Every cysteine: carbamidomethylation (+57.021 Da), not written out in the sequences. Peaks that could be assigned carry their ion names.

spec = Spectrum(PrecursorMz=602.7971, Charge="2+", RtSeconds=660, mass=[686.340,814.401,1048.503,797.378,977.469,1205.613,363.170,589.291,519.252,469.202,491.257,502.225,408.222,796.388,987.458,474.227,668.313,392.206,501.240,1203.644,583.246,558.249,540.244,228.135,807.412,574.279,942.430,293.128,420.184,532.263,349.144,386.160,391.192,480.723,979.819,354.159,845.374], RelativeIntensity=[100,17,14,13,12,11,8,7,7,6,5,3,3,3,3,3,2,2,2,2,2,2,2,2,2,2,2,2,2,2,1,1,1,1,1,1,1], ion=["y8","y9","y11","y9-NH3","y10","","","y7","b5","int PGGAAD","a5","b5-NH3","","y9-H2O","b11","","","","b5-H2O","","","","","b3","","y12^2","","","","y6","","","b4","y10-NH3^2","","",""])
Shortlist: {"GVAYQPGGAADAK": "99%"}
PTMs: none | Molecular formula: C52H81N15O18 | Monoisotopic mass: 1203.5884 Da | Precursor error: -7.3 ppm | Matched intensity: 80% | Cleavages seen: 8 of 12 | Organism: Periconia digitata

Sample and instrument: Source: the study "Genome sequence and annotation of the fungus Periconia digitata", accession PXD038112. Sampled organism(s): Periconia digitata. Sample conditions: strain: Y3 (CNCM I-4278); material: mycelium. Digestion of the proteins employed trypsin. The experiment used timsTOF Pro as its mass spectrometer.